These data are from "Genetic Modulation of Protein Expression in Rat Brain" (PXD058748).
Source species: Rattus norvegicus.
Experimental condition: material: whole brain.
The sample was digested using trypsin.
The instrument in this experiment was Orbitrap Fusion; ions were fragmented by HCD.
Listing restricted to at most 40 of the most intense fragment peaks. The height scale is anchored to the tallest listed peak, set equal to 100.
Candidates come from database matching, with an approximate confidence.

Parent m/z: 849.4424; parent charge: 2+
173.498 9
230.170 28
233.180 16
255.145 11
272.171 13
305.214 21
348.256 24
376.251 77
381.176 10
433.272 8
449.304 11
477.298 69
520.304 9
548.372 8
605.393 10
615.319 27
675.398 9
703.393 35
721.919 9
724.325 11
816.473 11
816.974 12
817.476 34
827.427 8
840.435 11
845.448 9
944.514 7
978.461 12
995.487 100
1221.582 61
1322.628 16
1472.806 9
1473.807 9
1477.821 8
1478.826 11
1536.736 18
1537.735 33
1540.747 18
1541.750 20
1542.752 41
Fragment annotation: 995.49 y10, 376.25 b1, 477.30 b2, 1221.58 y12, 703.39 b4, 615.32 y6, 348.26 a1, 305.21 intact tag, 1322.63 y13, 272.17 y2, 978.46 y10-NH3, 255.15 y2-NH3, 449.30 a2, 840.44 parent-H2O²⁺, 381.18 PEPG internal, 675.40 a4
Candidates:
- [TMTpro]-ATPEPGPESGQAPR, probability 0.90
Modifications: a TMTpro tag on the N-terminus
Molecular formula: C66[13C]7H117N19[15N]2O25
Calculated mass: 1696.8705 Da
Backbone bonds with an ion: 5 of 13
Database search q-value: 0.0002
Protein match: C2 calcium-dependent domain containing 4C (C2cd4c, A0ABK0LDH7)
Residues: 284-297
Organism: Rattus norvegicus